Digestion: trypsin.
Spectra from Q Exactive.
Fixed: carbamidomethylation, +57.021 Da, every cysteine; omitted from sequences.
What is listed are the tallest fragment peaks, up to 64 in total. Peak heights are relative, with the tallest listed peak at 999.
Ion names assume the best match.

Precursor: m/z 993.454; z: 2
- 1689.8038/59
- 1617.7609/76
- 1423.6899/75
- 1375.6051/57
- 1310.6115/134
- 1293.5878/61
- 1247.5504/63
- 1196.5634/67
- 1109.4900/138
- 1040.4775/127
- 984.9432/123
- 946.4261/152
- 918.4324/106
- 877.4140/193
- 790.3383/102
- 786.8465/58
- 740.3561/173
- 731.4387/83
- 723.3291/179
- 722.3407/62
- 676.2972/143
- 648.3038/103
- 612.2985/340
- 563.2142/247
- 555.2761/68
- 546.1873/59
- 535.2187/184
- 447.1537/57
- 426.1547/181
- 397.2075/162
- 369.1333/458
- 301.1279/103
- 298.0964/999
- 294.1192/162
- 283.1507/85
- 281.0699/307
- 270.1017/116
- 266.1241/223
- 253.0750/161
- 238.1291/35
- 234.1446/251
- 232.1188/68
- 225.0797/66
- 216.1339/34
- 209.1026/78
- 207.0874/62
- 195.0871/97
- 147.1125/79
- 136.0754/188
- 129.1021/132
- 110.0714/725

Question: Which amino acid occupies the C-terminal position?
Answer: K, lysine.

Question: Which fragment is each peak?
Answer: 147.1125 (y1 +K); 234.1446 (y2 +S); 397.2075 (y3 +Y); 555.2761 (y5 +GT); 612.2985 (y6 +G); 740.3561 (y7 +Q); 877.4140 (y8 +H); 1040.4775 (y9 +Y); 1196.5634 (y11 +GV); 1310.6115 (y12 +N); 1423.6899 (y13 +L); 1617.7609 (y15 +GH); 298.0964 (b2 +CH); 369.1333 (b3 +A); 426.1547 (b4 +G); 563.2142 (b5 +H); 676.2972 (b6 +L); 790.3383 (b7 +N); 946.4261 (b9 +GV); 1109.4900 (b10 +Y); 129.1021 (y1-H2O); 216.1339 (y2-H2O); 722.3407 (y7-H2O); 723.3291 (y7-NH3); 1293.5878 (y12-NH3); 786.8465 (b15-NH3(2+)); 270.1017 (a2); 535.2187 (a5); 648.3038 (a6); 918.4324 (a9); 984.9432 (precursor-NH3(2+)); 195.0871 (internal GH); 209.1026 (internal HA); 238.1291 (internal HQ-CO); 266.1241 (internal HQ); 301.1279 (internal YH); 110.0714 (imm(H)); 136.0754 (imm(Y))

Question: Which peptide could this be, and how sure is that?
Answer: CHAGHLNGVYHQGGTYSK
How sure: high

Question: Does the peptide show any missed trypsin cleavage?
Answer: Count: 0.

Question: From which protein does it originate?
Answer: Fibrinogen gamma chain (Fgg, Q8VCM7), residues 364 to 381.

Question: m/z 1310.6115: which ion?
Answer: m/z 1310.6115 is y12: the last 12 residues (NGVYHQGGTYSK), charge 1+.

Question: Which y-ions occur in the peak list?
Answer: y1, y2, y3, y5, y6, y7, y8, y9, y11, y12, y13 and y15.